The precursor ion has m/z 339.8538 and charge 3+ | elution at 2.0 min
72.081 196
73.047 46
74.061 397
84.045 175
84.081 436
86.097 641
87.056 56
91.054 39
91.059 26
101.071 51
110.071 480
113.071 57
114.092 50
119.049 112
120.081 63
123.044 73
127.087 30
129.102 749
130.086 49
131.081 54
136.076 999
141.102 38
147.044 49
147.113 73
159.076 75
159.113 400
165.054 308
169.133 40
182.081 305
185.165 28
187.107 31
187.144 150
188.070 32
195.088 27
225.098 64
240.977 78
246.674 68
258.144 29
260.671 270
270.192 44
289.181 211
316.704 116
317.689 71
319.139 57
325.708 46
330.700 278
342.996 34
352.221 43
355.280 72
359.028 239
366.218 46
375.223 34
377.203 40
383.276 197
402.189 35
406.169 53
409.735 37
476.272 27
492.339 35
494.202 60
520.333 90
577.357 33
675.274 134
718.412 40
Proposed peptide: RIIHGTASY (near certain, 99%)
Matched intensity: 49% | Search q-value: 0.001 | From protein: Ensconsin (MAP7, Q14244) | Protein's organism: Homo sapiens | Measured neutral mass: 1016.540 Da | Residues the ladder does not order: R1-I2, T6-A7
Peaks accounted for: 136.076: immonium Y | 86.097: immonium L/I | 110.071: immonium H | 74.061: immonium T | 182.081: y1 | 330.700: b6-H2O^2 | 260.671: b4^2 | 289.181: b5^2 | 383.276: b3 | 520.333: b4 | 159.076: GT internal | 355.280: a3 | 131.081: GT-CO internal | 366.218: b7-H2O^2 | 270.192: b2 | 409.735: b8-H2O^2 | 492.339: a4 | 375.223: b7^2 | 577.357: b5 | 127.087: b2-NH3^2 | 195.088: HG internal

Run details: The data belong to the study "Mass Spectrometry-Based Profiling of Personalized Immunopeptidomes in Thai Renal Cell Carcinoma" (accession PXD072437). Biological source: Homo sapiens. Immunopeptidomes of renal cell carcinoma tumours from 13 patients were profiled to find tumour-specific HLA class I ligands and neoantigens. Patient exome sequencing gave personalised protein databases. Peptides were identified by database search and de novo sequencing, and each tumour's peptides were fractionated and run as a fraction series. Sample conditions: material: kidney tumour tissue; clinical group: renal cell carcinoma; extract: HLA class I immunopeptides (W6/32 immunoprecipitation); fraction: 11. Measurement was carried out with no protease digestion. The mass spectrometer was Q Exactive HF.